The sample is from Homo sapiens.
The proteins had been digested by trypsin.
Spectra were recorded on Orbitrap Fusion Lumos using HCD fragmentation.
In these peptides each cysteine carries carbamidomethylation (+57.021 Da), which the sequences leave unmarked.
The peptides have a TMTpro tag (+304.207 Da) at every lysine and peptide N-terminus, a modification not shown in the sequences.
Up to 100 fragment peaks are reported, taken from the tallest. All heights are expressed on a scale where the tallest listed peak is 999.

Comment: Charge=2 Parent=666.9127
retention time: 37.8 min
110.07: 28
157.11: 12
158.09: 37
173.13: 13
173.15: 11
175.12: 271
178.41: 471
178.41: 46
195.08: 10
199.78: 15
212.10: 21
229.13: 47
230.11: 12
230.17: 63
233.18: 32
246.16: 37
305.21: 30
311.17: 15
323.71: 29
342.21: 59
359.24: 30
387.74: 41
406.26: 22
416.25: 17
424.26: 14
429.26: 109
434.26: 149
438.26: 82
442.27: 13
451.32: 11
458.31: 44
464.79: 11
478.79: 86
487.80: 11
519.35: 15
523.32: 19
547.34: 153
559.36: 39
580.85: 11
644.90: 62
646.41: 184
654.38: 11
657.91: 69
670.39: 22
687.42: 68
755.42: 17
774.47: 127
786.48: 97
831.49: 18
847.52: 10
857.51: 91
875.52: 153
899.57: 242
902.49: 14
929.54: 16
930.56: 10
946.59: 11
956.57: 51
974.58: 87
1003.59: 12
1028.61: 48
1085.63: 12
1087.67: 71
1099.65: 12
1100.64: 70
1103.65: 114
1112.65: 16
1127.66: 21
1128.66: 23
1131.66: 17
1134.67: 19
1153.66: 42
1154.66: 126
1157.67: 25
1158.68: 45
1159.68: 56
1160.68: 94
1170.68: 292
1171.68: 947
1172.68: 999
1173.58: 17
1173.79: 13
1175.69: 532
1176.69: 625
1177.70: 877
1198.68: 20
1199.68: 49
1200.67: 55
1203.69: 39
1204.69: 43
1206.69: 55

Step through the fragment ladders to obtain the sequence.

A precursor at m/z 666.9127 with charge 2+ means a neutral mass of 1331.811 Da.

y series, C-terminal end first, starting from the mass of water plus a proton (19.018):
y1 175.12: +156.10 = R
y2 246.16: +71.04 = A
y3 359.24: +113.08 = L/I
y4 458.31: +99.07 = V
y5 559.36: +101.05 = T
y6 687.42: +128.06 = Q
y7 786.48: +99.06 = V
y8 899.57: +113.09 = L/I
Last y -> MH+ (whole peptide): 433.25 = E with the terminal +304.21

b series | from N-terminus | start H+ (1.007):
b1 434.26: +433.25 = E with the terminal +304.21
b2 547.34: +113.08 = L/I
b3 646.41: +99.07 = V
b4 774.47: +128.06 = Q
b5 875.52: +101.05 = T
b6 974.58: +99.06 = V
b7 1087.67: +113.09 = L/I
MH+ - H2O - last b ion: 227.14 = a gap, perhaps A + R, or L/I + N, or Q + V

The peptide assignment is ELVQTVLAR, for which the calculated mass is 1331.810 Da. The masses do not tell L from I, so that choice is not read from the ladders.

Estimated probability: 99%
Peak assignments: 175.12 is y1+; 246.16 is y2+; 359.24 is y3+; 458.31 is y4+; 559.36 is y5+; 687.42 is y6+; 786.48 is y7+; 899.57 is y8+; 434.26 is b1+; 547.34 is b2+; 646.41 is b3+; 774.47 is b4+; 875.52 is b5+; 974.58 is b6+; 1087.67 is b7+; 157.11 is y1-H2O+; 158.09 is y1-NH3+; 229.13 is y2-NH3+; 342.21 is y3-NH3+; 670.39 is y6-NH3+; 857.51 is b5-H2O+; 956.57 is b6-H2O+; 406.26 is a1+; 519.35 is a2+; 847.52 is a5+; 946.59 is a6+; 657.91 is p-H2O++; 442.27 is internal LVQT; 305.21 is cleaved tag